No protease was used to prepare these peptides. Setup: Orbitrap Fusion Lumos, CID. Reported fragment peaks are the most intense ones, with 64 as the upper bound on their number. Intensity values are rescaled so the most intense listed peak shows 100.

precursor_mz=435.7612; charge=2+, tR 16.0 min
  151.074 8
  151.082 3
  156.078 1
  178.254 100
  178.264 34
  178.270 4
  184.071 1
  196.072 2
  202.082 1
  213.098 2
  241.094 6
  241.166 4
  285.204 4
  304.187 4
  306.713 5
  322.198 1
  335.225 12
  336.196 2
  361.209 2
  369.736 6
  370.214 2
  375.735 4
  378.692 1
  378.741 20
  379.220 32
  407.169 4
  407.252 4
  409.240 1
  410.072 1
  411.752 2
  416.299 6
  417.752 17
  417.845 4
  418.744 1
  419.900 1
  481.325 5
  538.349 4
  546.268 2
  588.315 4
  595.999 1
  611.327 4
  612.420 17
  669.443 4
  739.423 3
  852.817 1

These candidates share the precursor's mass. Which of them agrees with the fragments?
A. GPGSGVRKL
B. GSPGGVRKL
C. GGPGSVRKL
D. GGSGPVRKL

Pick D, GGSGPVRKL.

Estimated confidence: 0.99
Fragment assignments: b3-H2O = 184.071 | b3 = 202.082 | b4-H2O = 241.094 | y5^2+ = 306.713 | y6^2+ = 335.225 | b8-H2O^2+ = 361.209 | y7-H2O^2+ = 369.736 | b8^2+ = 370.214 | y7^2+ = 378.741 | y8^2+ = 407.252 | y3 = 416.299 | internal-PVRK = 481.325 | b7 = 611.327 | y5 = 612.420 | y6 = 669.443 | b8 = 739.423